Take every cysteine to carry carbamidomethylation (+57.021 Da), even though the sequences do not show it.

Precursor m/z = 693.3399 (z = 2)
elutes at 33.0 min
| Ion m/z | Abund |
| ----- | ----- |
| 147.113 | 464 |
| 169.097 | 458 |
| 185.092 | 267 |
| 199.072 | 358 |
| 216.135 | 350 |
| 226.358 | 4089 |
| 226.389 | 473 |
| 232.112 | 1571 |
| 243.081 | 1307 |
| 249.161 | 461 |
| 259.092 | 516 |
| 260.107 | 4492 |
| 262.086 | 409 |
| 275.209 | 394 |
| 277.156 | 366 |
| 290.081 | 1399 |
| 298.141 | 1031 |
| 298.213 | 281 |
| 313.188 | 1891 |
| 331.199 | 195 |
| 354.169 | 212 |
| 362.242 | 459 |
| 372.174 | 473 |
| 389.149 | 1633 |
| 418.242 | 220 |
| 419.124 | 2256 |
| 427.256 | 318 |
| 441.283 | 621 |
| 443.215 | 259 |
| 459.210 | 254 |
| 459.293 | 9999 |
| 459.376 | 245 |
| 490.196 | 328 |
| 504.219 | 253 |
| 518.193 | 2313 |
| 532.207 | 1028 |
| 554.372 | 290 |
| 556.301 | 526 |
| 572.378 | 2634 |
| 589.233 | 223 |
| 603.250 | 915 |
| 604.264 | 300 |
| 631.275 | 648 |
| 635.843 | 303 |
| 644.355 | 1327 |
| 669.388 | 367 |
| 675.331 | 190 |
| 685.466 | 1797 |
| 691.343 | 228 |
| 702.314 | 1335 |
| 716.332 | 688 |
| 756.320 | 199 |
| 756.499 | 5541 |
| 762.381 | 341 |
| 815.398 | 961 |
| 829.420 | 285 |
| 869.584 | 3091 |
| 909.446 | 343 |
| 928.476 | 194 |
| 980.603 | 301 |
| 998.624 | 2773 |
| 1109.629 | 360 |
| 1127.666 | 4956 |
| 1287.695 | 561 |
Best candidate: YLAEFATGN[+0.9840]DRK (confidence 0.40)
Peaks accounted for:
y1 147.113
a2 249.161
b2 277.156
y8 909.446
y7 762.381
y6 691.343
y3 418.242

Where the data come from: Biological source: Homo sapiens. The study tests whether a molecular glue-based PROTAC (CV2a), linking a 14-3-3/ERα stabilizer to a VHL ligand, stabilizes the 14-3-3/ERα complex in cells. MCF7 cells were treated with vehicle (DMSO) or 10 µM CV2a for 6 or 24 h, and endogenous 14-3-3 was immunoprecipitated and its interactors were profiled by label-free LC-MS/MS. The sample: strain: MCF7; material: cells; extract: pan-14-3-3 immunoprecipitation. The digesting enzyme was trypsin. Spectra from Orbitrap Exploris 480, fragmentation method HCD.